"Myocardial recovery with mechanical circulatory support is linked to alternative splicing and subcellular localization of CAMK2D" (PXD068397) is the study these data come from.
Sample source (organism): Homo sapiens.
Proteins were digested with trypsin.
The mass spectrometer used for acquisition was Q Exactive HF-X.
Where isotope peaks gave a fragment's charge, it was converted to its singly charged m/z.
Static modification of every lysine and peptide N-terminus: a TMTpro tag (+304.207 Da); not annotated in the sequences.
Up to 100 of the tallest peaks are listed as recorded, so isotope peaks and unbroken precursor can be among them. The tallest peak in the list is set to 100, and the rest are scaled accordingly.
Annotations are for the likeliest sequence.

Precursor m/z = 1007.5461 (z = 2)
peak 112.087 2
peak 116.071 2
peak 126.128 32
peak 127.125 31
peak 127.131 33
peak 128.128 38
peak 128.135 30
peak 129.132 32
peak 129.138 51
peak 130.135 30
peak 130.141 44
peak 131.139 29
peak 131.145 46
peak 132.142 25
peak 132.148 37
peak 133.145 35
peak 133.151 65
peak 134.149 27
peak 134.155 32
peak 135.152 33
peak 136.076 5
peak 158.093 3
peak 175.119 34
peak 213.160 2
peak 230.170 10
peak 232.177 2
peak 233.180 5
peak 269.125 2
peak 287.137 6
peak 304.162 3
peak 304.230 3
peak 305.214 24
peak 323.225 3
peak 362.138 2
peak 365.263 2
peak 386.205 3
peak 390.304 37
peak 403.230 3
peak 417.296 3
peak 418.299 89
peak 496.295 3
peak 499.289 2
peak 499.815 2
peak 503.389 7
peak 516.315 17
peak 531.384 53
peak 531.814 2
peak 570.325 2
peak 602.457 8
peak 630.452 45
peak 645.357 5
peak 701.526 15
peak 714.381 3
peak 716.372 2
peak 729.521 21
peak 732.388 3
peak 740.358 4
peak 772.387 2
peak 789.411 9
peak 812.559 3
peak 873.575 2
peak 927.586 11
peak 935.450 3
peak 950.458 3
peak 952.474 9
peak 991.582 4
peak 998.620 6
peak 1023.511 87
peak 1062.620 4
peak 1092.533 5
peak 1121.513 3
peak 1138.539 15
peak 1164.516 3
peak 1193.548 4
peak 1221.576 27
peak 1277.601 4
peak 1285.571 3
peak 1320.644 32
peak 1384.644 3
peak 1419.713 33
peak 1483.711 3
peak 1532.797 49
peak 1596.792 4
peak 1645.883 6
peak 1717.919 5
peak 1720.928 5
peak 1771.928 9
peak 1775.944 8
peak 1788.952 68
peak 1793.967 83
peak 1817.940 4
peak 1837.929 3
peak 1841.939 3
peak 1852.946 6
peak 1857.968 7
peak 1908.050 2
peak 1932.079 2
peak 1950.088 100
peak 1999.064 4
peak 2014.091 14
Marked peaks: 175.119 y1, 304.162 y2, 403.230 y3, 516.315 y4, 645.357 y5, 732.388 y6, 789.411 y7, 952.474 y8, 1023.511 y9, 1138.539 y10, 1285.571 y11, 1384.644 y12, 1483.711 y13, 1596.792 y14, 418.299 b1, 531.384 b2, 630.452 b3, 729.521 b4, 991.582 b6, 1062.620 b7, 158.093 y1-17, 287.137 y2-17, 386.205 y3-17, 499.289 y4-17, 714.381 y6-18, 772.387 y7-17, 935.450 y8-17, 1121.513 y10-17, 1221.576 y11-64, 1320.644 y12-64, 1419.713 y13-64, 1532.797 y14-64, 812.559 b5-64, 927.586 b6-64, 998.620 b7-64, 390.304 a1, 503.389 a2, 602.457 a3, 701.526 a4, 2014.091 p, 213.160 int IV, 362.138 int VM[Oxidation]D, 112.087 imm. R-17, 136.076 imm. Y, 305.214 cleaved tag, 126.128 reporter, 127.125 reporter, 127.131 reporter, 128.128 reporter, 128.135 reporter, 129.132 reporter, 129.138 reporter, 130.135 reporter, 130.141 reporter, 131.139 reporter, 131.145 reporter, 132.142 reporter, 132.148 reporter, 133.145 reporter, 133.151 reporter, 134.149 reporter, 134.155 reporter, 135.152 reporter
Leading candidate: IIVVM[Oxidation]DAYGSELVER
Estimated confidence: secure
Other candidates: none in contention
Formula: C83[13C]7H149N19[15N]2O28S; Calculated mass: 2013.0777 Da; Cleavages seen: 14 of 14; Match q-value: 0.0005; From protein: Long-chain-fatty-acid--CoA ligase 1 (ACSL1, P33121); Protein positions: 223-237; Taxon: Homo sapiens